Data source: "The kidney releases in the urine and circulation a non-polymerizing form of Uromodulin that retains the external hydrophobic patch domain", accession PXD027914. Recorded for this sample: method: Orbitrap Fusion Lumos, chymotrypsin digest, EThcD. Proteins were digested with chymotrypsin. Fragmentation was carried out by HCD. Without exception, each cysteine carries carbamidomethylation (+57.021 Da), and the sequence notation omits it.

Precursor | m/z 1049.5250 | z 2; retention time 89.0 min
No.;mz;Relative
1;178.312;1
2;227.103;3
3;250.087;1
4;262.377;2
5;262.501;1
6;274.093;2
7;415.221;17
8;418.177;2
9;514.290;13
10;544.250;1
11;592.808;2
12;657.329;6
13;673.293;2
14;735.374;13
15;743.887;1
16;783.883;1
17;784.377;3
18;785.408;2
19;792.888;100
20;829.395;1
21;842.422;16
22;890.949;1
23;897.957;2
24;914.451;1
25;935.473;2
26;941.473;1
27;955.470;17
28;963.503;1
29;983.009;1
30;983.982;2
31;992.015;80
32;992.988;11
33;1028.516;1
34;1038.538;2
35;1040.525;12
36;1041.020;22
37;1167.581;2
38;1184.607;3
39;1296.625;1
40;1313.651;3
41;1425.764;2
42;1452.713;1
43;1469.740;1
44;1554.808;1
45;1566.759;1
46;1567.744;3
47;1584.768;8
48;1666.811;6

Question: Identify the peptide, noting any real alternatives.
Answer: DGSQRERLIEEGVDVPEGL (prob. 99%)

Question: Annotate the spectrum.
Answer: 227.103 is int(PE) | 415.221 is y4 | 514.290 is y5 | 544.250 is b5 | 592.808 is b10^2 | 657.329 is b11^2 | 673.293 is b6 | 735.374 is b13^2 | 783.883 is b14-18^2 | 784.377 is b14-17^2 | 785.408 is y8 | 792.888 is b14^2 | 829.395 is b7 | 842.422 is b15^2 | 890.949 is b16^2 | 914.451 is y9 | 955.470 is b17^2 | 963.503 is y17^2 | 983.009 is y18-18^2 | 983.982 is b18^2 | 992.015 is y18^2 | 1038.538 is b9-17 | 1040.525 is parent-18^2 | 1041.020 is parent-17^2 | 1167.581 is b10-17 | 1184.607 is b10 | 1296.625 is b11-17 | 1313.651 is b11 | 1425.764 is y13 | 1452.713 is b13-17 | 1469.740 is b13 | 1554.808 is y14 | 1566.759 is b14-18 | 1567.744 is b14-17 | 1584.768 is b14 | 1666.811 is b15-17

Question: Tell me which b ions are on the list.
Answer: b5, b6, b7, b10, b11, b13, b14, b15, b16, b17 and b18.

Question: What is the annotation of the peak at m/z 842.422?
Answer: m/z: 842.422 | Ion: b15^2 | Description: the first 15 residues (DGSQRERLIEEGVDV), charge 2+

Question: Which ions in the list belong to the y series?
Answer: y4, y5, y8, y9, y13, y14, y17 and y18.